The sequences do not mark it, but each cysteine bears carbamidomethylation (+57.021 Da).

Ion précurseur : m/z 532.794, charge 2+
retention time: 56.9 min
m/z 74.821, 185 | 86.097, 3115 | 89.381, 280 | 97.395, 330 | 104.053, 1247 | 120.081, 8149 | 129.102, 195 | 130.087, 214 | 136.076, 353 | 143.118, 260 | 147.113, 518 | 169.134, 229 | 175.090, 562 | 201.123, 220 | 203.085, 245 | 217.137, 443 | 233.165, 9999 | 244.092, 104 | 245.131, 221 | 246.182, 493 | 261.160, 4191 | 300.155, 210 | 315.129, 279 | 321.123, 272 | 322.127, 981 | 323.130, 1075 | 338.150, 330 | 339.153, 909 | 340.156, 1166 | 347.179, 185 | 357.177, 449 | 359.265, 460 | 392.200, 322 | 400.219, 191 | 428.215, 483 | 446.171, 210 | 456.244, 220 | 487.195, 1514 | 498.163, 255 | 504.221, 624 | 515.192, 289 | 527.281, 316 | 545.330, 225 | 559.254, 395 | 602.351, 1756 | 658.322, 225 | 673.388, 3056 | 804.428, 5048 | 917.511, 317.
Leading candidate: FLMAGGELVK (99%)
Modifications: none; Elemental formula: C49H81N11O13S; Monoisotopic mass: 1063.5736 Da; Matched intensity: 78%; Bond coverage: 8 of 9; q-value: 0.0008; Source protein: Rab GDP dissociation inhibitor (PLOB_00019207, A0ABN8RGQ6); Protein positions: 80-89; Neutral mass: 1063.573 Da; Order not shown by the fragments: G6-E7
What each peak is:
* 86.097 = imm. L/I
* 104.053 = imm. M
* 120.081 = imm. F
* 129.102 = y1-H2O+
* 130.087 = y1-NH3+
* 147.113 = y1+
* 175.090 = internal-MA-CO
* 203.085 = internal-MA
* 217.137 = internal-LM-CO
* 233.165 = a2+
* 244.092 = internal-GGE
* 245.131 = internal-LM
* 246.182 = y2+
* 261.160 = b2+
* 300.155 = internal-GEL
* 315.129 = internal-AGGE
* 357.177 = internal-GGEL
* 359.265 = y3+
* 392.200 = b3+
* 545.330 = y5+
* 602.351 = y6+
* 673.388 = y7+
* 804.428 = y8+
* 917.511 = y9+

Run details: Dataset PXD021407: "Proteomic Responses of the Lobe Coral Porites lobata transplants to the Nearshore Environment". The sample derives from Porites lobata. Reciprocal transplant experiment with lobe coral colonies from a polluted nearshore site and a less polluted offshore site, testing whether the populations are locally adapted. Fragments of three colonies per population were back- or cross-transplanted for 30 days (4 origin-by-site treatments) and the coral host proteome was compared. The proteins had been digested by trypsin. How were the spectra acquired? On Q Exactive, using HCD.